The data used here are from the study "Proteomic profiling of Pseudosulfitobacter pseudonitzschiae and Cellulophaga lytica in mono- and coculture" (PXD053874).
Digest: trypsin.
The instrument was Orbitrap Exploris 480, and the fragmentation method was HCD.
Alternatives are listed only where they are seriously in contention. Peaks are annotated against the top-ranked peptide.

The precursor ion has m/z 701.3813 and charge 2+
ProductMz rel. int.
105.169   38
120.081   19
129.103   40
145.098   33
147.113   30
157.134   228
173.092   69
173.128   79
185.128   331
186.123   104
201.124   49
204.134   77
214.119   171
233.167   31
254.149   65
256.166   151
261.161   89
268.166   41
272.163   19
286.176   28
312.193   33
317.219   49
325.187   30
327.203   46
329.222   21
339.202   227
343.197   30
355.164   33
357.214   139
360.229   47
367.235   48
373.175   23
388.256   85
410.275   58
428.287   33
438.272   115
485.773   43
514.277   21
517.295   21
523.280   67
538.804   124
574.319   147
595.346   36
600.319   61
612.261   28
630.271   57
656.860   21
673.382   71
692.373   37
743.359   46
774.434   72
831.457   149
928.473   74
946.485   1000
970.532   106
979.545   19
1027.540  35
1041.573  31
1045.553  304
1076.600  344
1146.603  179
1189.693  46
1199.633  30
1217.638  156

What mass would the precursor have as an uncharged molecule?
1400.748 Da, from (m/z − 1.00728) × 2.

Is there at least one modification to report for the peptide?
Yes, list deamidation on N6.

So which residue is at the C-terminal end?
Lysine, i.e. K.

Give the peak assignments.
147.11 -> y1 | 204.13 -> y2 | 317.22 -> y3 | 388.26 -> y4 | 517.30 -> y5 | 574.32 -> y6 | 673.38 -> y7 | 774.43 -> y8 | 831.46 -> y9 | 946.49 -> y10 | 1045.55 -> y11 | 523.28 -> y11^2+ | 1146.60 -> y12 | 1217.64 -> y13 | 185.13 -> b2 | 256.17 -> b3 | 357.21 -> b4 | 129.10 -> y1-H2O | 186.12 -> y2-H2O | 928.47 -> y10-H2O | 1027.54 -> y11-H2O | 514.28 -> y11-H2O^2+ | 1199.63 -> y13-H2O | 600.32 -> y13-H2O^2+ | 656.86 -> y14-H2O^2+ | 339.20 -> b4-H2O | 438.27 -> b5-H2O | 157.13 -> a2 | 692.37 -> prec-H2O^2+ | 145.10 -> internal AT-CO | 173.09 -> internal AT | 173.13 -> internal TV-CO | 201.12 -> internal TV | 254.15 -> internal ATV-H2O | 268.17 -> internal LAT-H2O | 272.16 -> internal ATV | 286.18 -> internal LAT | 373.18 -> internal TVN(+0.98)G

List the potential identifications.
ALATVN(+0.98)GTVGEALGK (firm)

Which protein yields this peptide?
Endothelin-converting enzyme 1 (Celly_1578, F0RA58, Cellulophaga lytica), residues 364 to 378.

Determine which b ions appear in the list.
b2, b3 and b4.

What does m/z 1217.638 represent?
m/z 1217.638, ion y13, the last 13 residues (ATVNGTVGEALGK), charge 1+.

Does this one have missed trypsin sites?
Zero.